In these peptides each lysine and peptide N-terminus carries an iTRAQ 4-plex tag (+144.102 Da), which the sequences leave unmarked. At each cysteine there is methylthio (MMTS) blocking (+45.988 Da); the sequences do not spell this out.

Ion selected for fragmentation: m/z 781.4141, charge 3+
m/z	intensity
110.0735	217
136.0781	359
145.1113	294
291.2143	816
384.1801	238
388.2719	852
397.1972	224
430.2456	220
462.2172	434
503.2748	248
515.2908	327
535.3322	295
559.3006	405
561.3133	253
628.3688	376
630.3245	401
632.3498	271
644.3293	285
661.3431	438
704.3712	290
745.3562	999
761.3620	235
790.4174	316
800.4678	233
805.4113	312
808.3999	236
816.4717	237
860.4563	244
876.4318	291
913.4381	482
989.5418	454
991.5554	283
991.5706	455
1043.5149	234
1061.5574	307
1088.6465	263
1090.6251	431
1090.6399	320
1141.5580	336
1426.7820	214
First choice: DWIADPAIDVIIATGGTGVTGR (90%)
Monoisotopic mass: 2341.2400 Da
Matched intensity: 28%
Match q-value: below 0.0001
Precursor neutral mass: 2341.220 Da
What each peak is: 559.3006 b3 | 630.3245 b4 | 704.3712 y8 | 745.3562 b5 | 805.4113 y9 | 876.4318 y10 | 913.4381 b7 | 989.5418 y11 | 1141.5580 b9

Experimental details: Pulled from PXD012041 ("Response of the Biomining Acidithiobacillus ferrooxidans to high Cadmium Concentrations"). Sample origin: Acidithiobacillus ferrooxidans ATCC 53993. Sample conditions: strain: ATCC 53993; material: cells; itraq mix: control (114), adapted to 100 mM CdSO4 (115), 60 min shock in 75 mM CdSO4 (116). Digest: trypsin. Recorded on TripleTOF 5600.